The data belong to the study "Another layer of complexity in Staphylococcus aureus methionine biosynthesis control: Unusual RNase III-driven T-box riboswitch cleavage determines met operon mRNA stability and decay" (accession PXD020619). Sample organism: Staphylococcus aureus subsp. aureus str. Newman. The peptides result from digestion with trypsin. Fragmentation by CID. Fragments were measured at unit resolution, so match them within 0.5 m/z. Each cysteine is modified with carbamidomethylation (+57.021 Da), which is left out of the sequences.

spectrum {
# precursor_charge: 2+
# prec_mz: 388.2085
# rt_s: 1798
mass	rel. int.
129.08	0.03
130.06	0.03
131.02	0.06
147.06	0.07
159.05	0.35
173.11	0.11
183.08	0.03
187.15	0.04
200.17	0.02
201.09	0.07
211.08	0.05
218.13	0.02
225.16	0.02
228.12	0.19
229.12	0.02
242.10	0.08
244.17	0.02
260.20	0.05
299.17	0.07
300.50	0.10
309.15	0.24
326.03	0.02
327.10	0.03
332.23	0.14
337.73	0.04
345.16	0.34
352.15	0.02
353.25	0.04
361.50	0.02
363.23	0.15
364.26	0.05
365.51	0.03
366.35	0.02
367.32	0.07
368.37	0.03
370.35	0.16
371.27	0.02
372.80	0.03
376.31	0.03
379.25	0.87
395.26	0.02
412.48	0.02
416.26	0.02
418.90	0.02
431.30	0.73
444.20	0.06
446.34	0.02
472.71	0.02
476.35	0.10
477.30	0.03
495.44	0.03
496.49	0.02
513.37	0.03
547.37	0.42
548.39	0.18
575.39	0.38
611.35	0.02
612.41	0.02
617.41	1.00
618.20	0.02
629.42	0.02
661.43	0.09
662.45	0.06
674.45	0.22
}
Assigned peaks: 131.02 = a2, 147.06 = y1, 218.13 = y2, 309.15 = y5^2, 327.10 = b3-18, 332.23 = y3, 337.73 = y6^2, 345.16 = b3, 379.25 = precursor-18^2, 416.26 = a4, 431.30 = y4, 444.20 = b4, 611.35 = b6-18, 617.41 = y5, 629.42 = b6, 674.45 = y6
Sequences that fit:
#1 TGWVNAK [almost certain]
Formula: C35H54N10O10
Intensity explained: 53%
Bond coverage: 6 of 6
Order taken from the database: none